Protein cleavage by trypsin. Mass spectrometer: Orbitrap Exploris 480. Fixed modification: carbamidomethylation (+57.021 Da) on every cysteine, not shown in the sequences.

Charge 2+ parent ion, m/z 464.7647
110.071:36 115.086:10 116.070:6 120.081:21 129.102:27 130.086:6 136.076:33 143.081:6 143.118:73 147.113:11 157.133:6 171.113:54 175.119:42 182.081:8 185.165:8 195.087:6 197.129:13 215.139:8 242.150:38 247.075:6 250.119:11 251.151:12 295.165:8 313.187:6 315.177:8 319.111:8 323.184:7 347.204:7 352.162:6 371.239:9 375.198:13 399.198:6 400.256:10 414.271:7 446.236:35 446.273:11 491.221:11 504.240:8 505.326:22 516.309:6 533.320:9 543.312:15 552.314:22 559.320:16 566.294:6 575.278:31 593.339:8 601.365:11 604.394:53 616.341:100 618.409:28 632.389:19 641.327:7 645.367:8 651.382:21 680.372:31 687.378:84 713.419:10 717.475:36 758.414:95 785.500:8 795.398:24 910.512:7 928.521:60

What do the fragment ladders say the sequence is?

The precursor is at m/z 464.7647, its charge is 2+, and its neutral mass is 927.515 Da.

Reading the y ions from the C-terminus, with water plus a proton (19.018) as the start:
y1 175.119: +156.101 = R
y3 375.198: +200.079 = a gap that could be A + E
y4 446.236: +71.038 = A
y5 559.320: +113.084 = L/I
y6 616.341: +57.021 = G
y7 687.378: +71.037 = A
y8 758.414: +71.036 = A
Subtract the last y ion from the whole peptide (MH+): 170.11 = a gap that could be A + V, or G + L/I

Stepping through the b ions from the N-terminus, beginning from a proton (1.007):
b2 171.113: +170.106 = a gap that could be A + V, or G + L/I
b3 242.150: +71.037 = A
b4 313.187: +71.037 = A

These steps get as far as (170.106 Da)AAGLA(200.079 Da)R, leaving the gaps open. L is written for L/I.

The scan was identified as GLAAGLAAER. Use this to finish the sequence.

- GL: calculated 170.106, observed 170.106
- AE: calculated 200.080, observed 200.079
Total: 927.514 Da calculated, 927.515 Da from the precursor.

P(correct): 0.99
Peak identities: 616.341 (y6); 758.414 (y8); 687.378 (y7); 143.118 (a2); 928.521 (parent); 171.113 (b2); 175.119 (y1); 242.150 (b3); 446.236 (y4); 559.320 (y5); 375.198 (y3); 115.086 (internal-AA-CO); 143.081 (internal-AA); 313.187 (b4)